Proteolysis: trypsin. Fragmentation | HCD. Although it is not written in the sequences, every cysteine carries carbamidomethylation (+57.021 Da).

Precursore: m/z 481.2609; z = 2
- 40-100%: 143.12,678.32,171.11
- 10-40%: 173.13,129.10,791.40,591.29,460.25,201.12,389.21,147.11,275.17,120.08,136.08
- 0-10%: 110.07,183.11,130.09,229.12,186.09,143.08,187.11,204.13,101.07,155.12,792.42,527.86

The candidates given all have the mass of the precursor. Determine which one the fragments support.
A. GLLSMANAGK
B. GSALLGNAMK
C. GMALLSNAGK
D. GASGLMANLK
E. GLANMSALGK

A - GLLSMANAGK.

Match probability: 0.99
Fragment ions: 129.10: y1-H2O; 130.09: y1-NH3; 143.12: a2; 147.11: y1; 171.11: b2; 173.13: int(LS-CO); 183.11: int(LS-H2O); 186.09: int(AN); 187.11: y2-NH3; 201.12: int(LS); 204.13: y2; 275.17: y3; 389.21: y4; 460.25: y5; 591.29: y6; 678.32: y7; 791.40: y8